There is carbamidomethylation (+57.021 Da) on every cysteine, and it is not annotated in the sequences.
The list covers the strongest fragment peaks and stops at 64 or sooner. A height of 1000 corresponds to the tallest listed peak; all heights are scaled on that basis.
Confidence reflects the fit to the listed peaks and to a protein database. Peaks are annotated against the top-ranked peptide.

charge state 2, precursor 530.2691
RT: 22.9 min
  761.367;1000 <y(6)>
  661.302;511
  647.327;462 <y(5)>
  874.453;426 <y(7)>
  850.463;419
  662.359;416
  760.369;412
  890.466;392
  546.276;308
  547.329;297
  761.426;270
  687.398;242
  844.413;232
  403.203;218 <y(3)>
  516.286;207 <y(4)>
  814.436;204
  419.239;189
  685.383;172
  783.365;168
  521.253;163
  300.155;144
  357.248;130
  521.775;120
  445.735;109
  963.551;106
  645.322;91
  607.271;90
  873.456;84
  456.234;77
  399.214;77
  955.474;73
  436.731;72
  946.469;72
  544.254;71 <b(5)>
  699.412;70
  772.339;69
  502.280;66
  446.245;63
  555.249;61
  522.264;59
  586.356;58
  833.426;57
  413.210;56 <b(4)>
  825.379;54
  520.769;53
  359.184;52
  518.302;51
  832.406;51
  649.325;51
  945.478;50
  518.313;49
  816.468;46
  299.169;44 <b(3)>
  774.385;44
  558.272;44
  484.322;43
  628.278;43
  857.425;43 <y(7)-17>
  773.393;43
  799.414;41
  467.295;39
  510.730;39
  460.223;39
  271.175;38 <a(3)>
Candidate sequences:
1. NALNMINNR (99%)
Calculated mass: 1058.5291 Da; Intensity explained: 27%; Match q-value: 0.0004; Neutral mass: 1058.524 Da; Residues the ladder does not order: N1-A2, N7-R9
Likely also present: GIEVDKFPR (2+, m/z 530.79): 300.155 is b(3), 419.239 is y(3), 547.329 is y(4), 662.359 is y(5), 761.426 is y(6), 890.466 is y(7)

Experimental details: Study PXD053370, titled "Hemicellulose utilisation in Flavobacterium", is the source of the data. organism=Flavobacterium sp. F52. Sample details: material: whole cells; medium: minimal A medium with glucose. The protease here was trypsin. The instrument was Orbitrap Fusion.